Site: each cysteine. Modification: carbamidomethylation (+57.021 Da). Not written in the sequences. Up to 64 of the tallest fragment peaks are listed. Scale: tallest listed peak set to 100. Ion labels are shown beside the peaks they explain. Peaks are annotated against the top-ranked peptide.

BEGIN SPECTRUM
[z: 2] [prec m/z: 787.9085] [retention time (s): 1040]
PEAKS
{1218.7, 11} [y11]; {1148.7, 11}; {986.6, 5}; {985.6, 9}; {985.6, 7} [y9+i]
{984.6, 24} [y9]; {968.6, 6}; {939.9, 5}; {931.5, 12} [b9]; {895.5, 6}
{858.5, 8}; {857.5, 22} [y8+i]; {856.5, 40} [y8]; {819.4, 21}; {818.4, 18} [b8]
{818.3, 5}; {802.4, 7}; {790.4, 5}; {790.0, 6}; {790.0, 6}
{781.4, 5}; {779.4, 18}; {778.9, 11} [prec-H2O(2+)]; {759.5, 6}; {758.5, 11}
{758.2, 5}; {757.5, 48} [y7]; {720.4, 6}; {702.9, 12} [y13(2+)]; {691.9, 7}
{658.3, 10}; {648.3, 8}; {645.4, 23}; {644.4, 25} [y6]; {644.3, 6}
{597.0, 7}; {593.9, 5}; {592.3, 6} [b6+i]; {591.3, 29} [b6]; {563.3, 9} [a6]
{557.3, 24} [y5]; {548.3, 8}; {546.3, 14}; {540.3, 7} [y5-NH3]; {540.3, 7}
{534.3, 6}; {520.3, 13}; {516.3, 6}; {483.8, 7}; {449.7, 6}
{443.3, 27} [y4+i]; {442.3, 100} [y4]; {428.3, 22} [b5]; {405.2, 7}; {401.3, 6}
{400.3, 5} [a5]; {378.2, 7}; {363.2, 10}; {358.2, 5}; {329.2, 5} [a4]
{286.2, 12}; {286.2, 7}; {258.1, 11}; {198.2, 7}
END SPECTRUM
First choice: AVGEAYQVLSDPGLR
Posterior probability: 0.99
Modifications: none
Calculated mass: 1573.8100 Da
Precursor error: -4.8 ppm
Share of listed intensity explained: 57%
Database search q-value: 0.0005
Precursor neutral mass: 1573.802 Da

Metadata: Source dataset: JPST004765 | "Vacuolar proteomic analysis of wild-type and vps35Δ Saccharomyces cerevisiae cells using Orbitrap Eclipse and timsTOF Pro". Sample species: Saccharomyces cerevisiae. Experimental condition: strain: BY4741; material: isolated vacuoles; genotype: vps35 deletion; time: stationary phase. Protease: trypsin. Fragments were measured at unit resolution, so match them within 0.5 m/z.